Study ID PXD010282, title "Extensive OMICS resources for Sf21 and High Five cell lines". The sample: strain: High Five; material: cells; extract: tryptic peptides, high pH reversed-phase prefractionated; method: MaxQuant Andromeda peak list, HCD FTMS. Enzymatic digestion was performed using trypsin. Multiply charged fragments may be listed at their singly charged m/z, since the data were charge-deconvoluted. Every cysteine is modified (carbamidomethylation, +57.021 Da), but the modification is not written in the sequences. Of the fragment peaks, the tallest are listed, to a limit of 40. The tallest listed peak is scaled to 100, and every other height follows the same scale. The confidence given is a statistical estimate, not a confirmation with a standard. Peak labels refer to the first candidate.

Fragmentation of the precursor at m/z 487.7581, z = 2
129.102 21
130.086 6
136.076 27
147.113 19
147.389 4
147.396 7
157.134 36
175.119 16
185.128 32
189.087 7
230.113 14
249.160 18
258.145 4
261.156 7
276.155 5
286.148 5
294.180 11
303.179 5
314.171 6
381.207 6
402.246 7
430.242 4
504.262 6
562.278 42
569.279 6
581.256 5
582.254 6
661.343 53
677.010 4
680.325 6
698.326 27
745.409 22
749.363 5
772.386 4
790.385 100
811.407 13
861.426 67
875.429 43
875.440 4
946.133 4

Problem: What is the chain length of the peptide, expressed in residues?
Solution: It contains 8 residues.

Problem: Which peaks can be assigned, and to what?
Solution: 157.134 -> a2+ | 175.119 -> y1+ | 185.128 -> b2+ | 286.148 -> y2-NH3+ | 303.179 -> y2+ | 314.171 -> b3+ | 402.246 -> y3+ | 562.278 -> y4+ | 661.343 -> y5+ | 772.386 -> y6-H2O+ | 790.385 -> y6+ | 861.426 -> y7+

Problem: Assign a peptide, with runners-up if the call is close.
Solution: LAEVCVQR
Reliability: near certain